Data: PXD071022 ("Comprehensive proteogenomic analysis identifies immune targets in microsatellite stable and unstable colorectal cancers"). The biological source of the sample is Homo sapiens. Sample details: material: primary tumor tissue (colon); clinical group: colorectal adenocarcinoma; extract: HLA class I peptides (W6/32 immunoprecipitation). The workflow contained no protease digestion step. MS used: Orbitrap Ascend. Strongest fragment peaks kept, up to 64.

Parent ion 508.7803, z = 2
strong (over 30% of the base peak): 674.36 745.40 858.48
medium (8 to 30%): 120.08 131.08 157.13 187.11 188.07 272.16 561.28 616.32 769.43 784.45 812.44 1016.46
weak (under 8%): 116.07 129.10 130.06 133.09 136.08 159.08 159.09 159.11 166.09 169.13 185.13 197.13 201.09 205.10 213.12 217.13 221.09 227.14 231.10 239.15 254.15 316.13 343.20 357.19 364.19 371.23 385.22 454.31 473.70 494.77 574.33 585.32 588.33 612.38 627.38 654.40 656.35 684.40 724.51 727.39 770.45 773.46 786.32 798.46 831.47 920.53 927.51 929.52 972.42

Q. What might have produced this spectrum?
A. SALALRWEA 99%

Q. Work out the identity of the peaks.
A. 131.08 (a(2)), 157.13 (internal-AL-CO), 159.08 (b(2)), 159.09 (W immonium), 185.13 (internal-AL), 201.09 (y(2)-H2O), 254.15 (b(3)-H2O), 272.16 (b(3)), 316.13 (internal-WE), 343.20 (b(4)), 454.31 (internal-LALR), 561.28 (y(4)), 585.32 (internal-LRWE), 612.38 (b(6)), 656.35 (y(5)-H2O), 674.36 (y(5)), 727.39 (y(6)-H2O), 745.40 (y(6)), 798.46 (b(7)), 858.48 (y(7)), 927.51 (b(8)), 929.52 (y(8))